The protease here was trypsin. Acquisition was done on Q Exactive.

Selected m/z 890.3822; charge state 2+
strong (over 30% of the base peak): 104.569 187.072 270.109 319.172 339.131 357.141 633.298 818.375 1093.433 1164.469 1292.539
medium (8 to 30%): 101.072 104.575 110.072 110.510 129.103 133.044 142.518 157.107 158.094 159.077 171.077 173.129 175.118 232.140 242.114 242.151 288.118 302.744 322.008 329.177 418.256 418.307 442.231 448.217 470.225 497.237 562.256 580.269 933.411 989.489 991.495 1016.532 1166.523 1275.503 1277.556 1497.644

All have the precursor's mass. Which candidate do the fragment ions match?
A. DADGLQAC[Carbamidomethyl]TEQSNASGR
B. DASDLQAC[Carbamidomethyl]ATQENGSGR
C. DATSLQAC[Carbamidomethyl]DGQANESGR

C = DATSLQAC[Carbamidomethyl]DGQANESGR.

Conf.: confident
What each peak is: imm Q = 101.072; imm C(cam) = 133.044; y1-H2O = 157.107; y1-NH3 = 158.094; a2 = 159.077; y1 = 175.118; b2 = 187.072; y2 = 232.140; int(LQ) = 242.151; b3-H2O = 270.109; b3 = 288.118; y3 = 319.172; b4-H2O = 357.141; y4 = 448.217; b5-H2O = 470.225; y5 = 562.256; y6 = 633.298; y8 = 818.375; y9 = 933.411; y10 = 1093.433; y11 = 1164.469; y12-NH3 = 1275.503; y12 = 1292.539